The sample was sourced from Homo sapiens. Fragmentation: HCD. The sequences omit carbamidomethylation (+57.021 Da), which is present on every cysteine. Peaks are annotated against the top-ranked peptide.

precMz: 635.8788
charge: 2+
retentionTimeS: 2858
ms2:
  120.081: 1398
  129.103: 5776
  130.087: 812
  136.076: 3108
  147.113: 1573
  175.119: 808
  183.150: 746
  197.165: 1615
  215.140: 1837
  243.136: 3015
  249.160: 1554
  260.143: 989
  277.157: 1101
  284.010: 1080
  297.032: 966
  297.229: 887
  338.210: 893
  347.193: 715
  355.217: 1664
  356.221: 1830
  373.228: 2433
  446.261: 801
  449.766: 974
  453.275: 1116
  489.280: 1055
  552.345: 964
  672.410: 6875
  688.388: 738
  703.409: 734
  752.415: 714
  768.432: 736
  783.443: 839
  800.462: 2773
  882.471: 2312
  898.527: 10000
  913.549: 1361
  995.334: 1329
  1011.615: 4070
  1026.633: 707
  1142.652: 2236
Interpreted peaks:
147.113 y1+ +K
347.193 y3+ +AE
446.261 y4+ +V
688.388 y6+ +LE
898.527 y8+ +PL
449.766 y8++
1011.615 y9+ +L
1142.652 y10+ +M
260.143 b2+ +KM
373.228 b3+ +L
129.103 y1-H2O+
130.087 y1-NH3+
355.217 b3-H2O+
338.210 LLE-H2O internal
356.221 LLE internal
453.275 PLLE internal
Shortlist:
1. KMLPLLEVAEK, near certain
PTMs: none
Chemical formula: C58H103N13O16S
Theoretical neutral mass: 1269.7366 Da
Precursor error: +5.0 ppm
Matched intensity: 49%
Bond coverage: 7 of 10
Protein: Olfactomedin-like protein 3 (OLFML3, Q9NRN5)
Position in protein: 61-71